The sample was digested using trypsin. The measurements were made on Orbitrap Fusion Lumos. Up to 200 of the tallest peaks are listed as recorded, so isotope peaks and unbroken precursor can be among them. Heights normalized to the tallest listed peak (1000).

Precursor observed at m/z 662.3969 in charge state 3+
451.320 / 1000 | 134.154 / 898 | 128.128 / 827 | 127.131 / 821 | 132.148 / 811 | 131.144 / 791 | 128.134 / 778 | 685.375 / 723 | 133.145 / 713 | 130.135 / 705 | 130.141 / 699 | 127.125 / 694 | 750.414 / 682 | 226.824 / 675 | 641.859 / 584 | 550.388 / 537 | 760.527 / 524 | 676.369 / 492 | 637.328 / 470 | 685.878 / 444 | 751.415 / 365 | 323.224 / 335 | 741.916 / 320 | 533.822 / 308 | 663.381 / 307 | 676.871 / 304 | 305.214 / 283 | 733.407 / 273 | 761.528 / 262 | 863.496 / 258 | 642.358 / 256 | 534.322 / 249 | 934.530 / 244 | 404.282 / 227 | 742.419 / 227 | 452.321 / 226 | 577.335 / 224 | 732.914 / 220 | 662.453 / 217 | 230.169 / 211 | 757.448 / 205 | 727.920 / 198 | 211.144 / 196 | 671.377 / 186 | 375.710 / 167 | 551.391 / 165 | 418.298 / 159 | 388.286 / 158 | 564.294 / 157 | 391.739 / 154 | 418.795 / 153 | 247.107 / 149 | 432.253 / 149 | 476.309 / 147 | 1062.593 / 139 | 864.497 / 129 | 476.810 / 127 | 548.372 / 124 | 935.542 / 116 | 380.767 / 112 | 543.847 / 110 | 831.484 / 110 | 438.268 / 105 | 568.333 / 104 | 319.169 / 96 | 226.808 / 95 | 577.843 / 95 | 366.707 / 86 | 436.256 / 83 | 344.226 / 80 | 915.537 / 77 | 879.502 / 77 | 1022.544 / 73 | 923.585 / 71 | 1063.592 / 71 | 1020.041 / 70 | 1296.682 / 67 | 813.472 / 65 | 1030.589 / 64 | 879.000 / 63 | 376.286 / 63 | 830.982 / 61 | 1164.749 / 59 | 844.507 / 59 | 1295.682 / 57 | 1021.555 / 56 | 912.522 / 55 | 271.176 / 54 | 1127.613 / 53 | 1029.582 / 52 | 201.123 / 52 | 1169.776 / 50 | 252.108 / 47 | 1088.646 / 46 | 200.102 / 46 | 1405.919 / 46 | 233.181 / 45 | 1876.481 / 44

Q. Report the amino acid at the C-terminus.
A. Lysine (K).

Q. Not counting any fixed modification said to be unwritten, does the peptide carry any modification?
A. Yes, it is modified: a TMTpro tag on the N-terminus and a TMTpro tag on K12.

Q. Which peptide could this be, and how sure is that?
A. (tmtpro)-MNSLIAQYPLVK(tmtpro)
Chance of being right: 0.99

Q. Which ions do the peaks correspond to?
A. 451.320 (y1+), 134.154 (reporter ion), 128.128 (reporter ion), 127.131 (reporter ion), 132.148 (reporter ion), 131.144 (reporter ion), 128.134 (reporter ion), 133.145 (reporter ion), 130.135 (reporter ion), 130.141 (reporter ion), 127.125 (reporter ion), 750.414 (b4+), 550.388 (y2+), 760.527 (y4+), 637.328 (b3+), 751.415 (b4+ isotope), 305.214 (tag ion), 761.528 (y4+ isotope), 863.496 (b5+), 934.530 (b6+), 452.321 (y1+ isotope), 551.391 (y2+ isotope), 1062.593 (b7+), 864.497 (b5+ isotope), 380.767 (y4++), 436.256 (b1+), 923.585 (y5+), 1063.592 (b7+ isotope)

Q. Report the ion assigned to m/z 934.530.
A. At m/z 934.530 the ion is b6+, which denotes the first 6 residues (MNSLIA), charge 1+.